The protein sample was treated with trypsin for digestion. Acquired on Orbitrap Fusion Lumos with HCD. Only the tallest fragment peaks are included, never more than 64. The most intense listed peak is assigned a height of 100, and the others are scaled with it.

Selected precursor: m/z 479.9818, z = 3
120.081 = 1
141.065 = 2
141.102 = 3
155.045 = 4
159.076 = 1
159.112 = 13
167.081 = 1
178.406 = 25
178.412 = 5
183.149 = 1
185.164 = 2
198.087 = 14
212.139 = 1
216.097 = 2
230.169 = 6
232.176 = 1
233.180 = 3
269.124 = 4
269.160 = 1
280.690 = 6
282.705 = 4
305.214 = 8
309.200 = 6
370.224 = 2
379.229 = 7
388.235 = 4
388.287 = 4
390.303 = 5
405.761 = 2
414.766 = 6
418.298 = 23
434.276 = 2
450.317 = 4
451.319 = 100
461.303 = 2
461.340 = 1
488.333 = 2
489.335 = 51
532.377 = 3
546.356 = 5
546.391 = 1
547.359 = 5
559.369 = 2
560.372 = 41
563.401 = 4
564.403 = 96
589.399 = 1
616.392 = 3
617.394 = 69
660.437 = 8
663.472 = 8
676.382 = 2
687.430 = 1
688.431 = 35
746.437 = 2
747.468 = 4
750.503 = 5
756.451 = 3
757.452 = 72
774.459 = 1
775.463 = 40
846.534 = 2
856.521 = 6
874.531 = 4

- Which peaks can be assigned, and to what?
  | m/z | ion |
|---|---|
| 451.319 | y1 |
| 564.403 | y2 |
| 757.452 | b6-H2O |
| 617.394 | b4 |
| 489.335 | b2 |
| 560.372 | b3 |
| 775.463 | b6 |
| 688.431 | b5 |
| 418.298 | b1 |
| 198.087 | GAS-H2O internal |
| 305.214 | intact tag |
| 663.472 | y3 |
| 660.437 | a5 |
| 856.521 | b7-H2O |
| 390.303 | a1 |
| 750.503 | y4 |
| 747.468 | a6 |
| 874.531 | b7 |
| 282.705 | y2^2 |
| 532.377 | a3 |
| 216.097 | GAS internal |
| 846.534 | a7 |
| 141.065 | AS-H2O internal |
| 589.399 | a4 |
| 546.391 | y2-H2O |
| 461.340 | a2 |
| 159.076 | AS internal |

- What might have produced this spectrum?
  (tmtpro)-LAAGASVLK(tmtpro)
Reliability: confident